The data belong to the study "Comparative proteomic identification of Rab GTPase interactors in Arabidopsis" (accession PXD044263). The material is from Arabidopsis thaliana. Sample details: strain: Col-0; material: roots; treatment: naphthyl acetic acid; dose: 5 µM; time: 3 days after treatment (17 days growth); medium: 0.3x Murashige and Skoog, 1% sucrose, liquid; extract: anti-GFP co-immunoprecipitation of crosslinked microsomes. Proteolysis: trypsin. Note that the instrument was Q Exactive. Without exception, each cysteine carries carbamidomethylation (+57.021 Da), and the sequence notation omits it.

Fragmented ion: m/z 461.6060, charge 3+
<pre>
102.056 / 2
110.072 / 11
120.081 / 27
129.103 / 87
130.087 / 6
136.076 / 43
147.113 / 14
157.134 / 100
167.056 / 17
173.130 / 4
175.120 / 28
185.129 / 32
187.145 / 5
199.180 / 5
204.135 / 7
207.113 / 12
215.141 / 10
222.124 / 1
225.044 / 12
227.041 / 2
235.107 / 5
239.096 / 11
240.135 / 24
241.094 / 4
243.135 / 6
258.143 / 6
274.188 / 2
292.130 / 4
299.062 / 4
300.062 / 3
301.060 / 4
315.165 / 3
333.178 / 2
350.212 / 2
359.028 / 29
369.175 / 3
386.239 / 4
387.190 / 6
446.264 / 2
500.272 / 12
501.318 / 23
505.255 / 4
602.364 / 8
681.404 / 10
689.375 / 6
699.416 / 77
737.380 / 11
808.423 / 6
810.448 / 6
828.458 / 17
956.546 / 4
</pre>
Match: ALLEKEPTGGLVR
How sure: confident, 99%
PTMs: none; Intensity explained: 51%; Backbone bonds with an ion: 8 of 12; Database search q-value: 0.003; Precursor neutral mass: 1381.796 Da
Fragment matches: E immonium 102.056; a2 157.134; y1 175.120; b2 185.129; int LE-28 215.141; int EK-18 240.135; int LE 243.135; int EK 258.143; y2 274.188; y7^2 350.212; int EKE 387.190; int LEKE 500.272; y5 501.318; y6 602.364; y7-18 681.404; y7 699.416; y8-18 810.448; y8 828.458; y9 956.546